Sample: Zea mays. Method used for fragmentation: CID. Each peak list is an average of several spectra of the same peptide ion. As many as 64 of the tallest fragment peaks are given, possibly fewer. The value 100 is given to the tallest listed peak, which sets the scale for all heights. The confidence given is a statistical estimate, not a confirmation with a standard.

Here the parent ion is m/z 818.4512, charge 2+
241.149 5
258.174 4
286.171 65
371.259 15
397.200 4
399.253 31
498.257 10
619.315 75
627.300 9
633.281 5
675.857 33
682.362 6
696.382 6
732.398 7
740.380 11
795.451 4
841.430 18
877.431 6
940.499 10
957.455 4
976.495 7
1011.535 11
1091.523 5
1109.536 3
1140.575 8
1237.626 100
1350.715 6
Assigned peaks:
498.257 → y(4)
627.300 → y(5)
740.380 → y(6)
841.430 → y(7)
940.499 → y(8)
1011.535 → y(9)
1140.575 → y(10)
1237.626 → y(11)
619.315 → y(11)++
1350.715 → y(12)
675.857 → y(12)++
732.398 → y(13)++
286.171 → b(3)
399.253 → b(4)
696.382 → b(7)
795.451 → b(8)
258.174 → a(3)
371.259 → a(4)
397.200 → internal PEAV
Match: TAIIPEAVTLEHVDK (prob. 0.99)
Molecular formula: C73H122N18O24
Monoisotopic mass: 1634.8879 Da
Explained intensity: 91%
Cleavages seen: 10 of 14
Order taken from the database: T1-A2, H12-K15